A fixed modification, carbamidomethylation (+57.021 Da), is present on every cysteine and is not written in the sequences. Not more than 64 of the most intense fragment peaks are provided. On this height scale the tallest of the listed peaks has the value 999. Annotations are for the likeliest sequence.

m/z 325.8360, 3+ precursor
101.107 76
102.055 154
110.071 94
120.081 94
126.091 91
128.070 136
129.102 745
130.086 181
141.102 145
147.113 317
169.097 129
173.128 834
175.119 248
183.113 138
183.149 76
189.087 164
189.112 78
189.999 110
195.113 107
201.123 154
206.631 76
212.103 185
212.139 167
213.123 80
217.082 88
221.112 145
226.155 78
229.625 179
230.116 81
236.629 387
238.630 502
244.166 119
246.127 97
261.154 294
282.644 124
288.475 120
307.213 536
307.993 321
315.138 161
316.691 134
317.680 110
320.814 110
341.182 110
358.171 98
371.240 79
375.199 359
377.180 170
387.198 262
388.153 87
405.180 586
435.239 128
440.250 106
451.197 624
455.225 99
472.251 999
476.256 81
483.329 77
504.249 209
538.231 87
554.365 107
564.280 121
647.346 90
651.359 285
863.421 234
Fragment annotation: 147.113 is y1, 261.154 is y2, 375.199 is y3, 472.251 is y4, 236.629 is y4++, 405.180 is b3, 504.249 is b4, 129.102 is y1-H2O, 130.086 is y1-NH3, 455.225 is y4-NH3, 212.139 is b2-CH4SO, 341.182 is b3-CH4SO, 388.153 is b3-NH3, 440.250 is b4-CH4SO, 101.107 is a1, 476.256 is a4, 102.055 is imm E
Plausible peptides:
* KM[+15.9949]EVPNNK (confidence 99%)
Calculated mass: 974.4855 Da
Error: +0.7 ppm
Bond coverage: 5 of 7
Measured neutral mass: 974.486 Da
Residues the ladder does not order: K1-E3

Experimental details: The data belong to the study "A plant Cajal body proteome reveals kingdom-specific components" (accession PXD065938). Taxonomy: Nicotiana benthamiana. Conditions of this sample: material: leaf nuclear fractions and isolated Cajal bodies; extract: fluorescence-activated sorted nuclei and particles, crosslink reversed; method: label-free, Orbitrap Exploris 480, top20 HCD; pooled peak list. Protease: trypsin. Fragment m/z values are singly charged equivalents where a charge could be assigned, and as recorded otherwise.